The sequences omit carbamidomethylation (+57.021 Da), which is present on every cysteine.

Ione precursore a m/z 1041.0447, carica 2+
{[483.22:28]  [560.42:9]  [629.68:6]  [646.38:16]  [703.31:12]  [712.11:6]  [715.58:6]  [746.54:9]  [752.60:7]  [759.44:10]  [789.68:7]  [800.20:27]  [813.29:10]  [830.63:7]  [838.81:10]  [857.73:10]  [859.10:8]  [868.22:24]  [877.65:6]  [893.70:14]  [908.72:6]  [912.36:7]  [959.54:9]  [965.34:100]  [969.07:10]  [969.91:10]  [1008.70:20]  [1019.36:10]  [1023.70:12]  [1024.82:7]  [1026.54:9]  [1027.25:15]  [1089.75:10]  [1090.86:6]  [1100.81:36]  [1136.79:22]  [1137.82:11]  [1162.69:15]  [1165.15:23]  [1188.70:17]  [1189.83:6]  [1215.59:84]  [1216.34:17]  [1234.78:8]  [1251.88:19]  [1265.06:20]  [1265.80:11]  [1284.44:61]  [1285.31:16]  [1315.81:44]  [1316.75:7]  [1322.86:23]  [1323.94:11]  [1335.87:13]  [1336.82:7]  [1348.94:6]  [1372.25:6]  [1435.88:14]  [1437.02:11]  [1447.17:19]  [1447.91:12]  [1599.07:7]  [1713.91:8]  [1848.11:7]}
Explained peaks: y5 (560.42), y7 +SV (746.54), y8 +F (893.70), y9 +D (1008.70), y10 +K (1136.79), y11 +D (1251.88), y12 +A (1322.86), y13 +L (1435.88), y14 +Y (1599.07), y14++ (800.20), y15 +D (1713.91), y15++ (857.73), b5 (646.38), b6 +L (759.44), b7 +A (830.63), b10 +DKD (1188.70), b11 +F (1335.87), b12++ +S (712.11), b15++ +VNV (868.22), b16 +I (1848.11), y11-NH3 (1234.78), b15-H2O++ (859.10), y10 isotope (1137.82), b10 isotope (1189.83), y12 isotope (1323.94), b11 isotope (1336.82), y13 isotope (1437.02)
Best match: (+26.02)-ELVDYLADKDFSVNVISK
Probability: 0.85
Next best: none
Modifications: an acetaldehyde adduct on the N-terminus; Precursor mass error: +1.0 ppm; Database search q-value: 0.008; Protein: Glucose-6-phosphate isomerase (pgi, A6QFH3); Position in protein: 122-139; Neutral mass: 2080.075 Da; Order not fixed by the main ion series: E1-V3, N14-V15, S17-K18

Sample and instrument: Source species: Staphylococcus aureus subsp. aureus str. Newman. Experimental condition: strain: Newman; material: cells; medium: chemically defined medium without methionine; treatment: methionine addition after methionine deprivation; dose: 10 mM methionine. Proteolysis: trypsin. Expect fragment mass errors of up to 0.5 m/z.